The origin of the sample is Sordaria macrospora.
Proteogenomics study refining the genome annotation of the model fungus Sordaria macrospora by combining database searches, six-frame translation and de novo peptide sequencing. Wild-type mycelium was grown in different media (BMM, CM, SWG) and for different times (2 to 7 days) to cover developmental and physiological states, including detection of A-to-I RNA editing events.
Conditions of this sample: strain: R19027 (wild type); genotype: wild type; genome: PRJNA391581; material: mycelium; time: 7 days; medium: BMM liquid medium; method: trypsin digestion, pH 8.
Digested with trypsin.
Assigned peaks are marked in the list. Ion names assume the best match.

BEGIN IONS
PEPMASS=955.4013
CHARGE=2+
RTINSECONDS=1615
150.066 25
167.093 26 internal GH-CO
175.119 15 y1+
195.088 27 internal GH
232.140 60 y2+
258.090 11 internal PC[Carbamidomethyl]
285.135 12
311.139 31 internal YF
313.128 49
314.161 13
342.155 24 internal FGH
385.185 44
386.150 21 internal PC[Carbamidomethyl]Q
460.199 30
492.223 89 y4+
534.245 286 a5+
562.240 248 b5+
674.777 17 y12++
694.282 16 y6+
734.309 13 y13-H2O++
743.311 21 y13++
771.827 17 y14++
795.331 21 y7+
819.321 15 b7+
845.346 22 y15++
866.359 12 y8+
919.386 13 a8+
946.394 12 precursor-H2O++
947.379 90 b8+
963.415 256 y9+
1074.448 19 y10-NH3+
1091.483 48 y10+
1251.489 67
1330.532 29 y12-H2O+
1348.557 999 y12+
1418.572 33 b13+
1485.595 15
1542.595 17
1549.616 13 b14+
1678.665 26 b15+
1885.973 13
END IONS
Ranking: {"GYFGHPC[Carbamidomethyl]QPATSDMEGR": "99%"}
Molecular formula: C80H116N24O27S2 | Source protein: Extracellular serine-rich protein (SMACR_07157, A0A8S8ZQM1) | Position in protein: 65-81 | Species: Sordaria macrospora | Measured neutral mass: 1908.788 Da | Residues whose order the peaks leave open: G1-Y2, P6-C7, S12-D13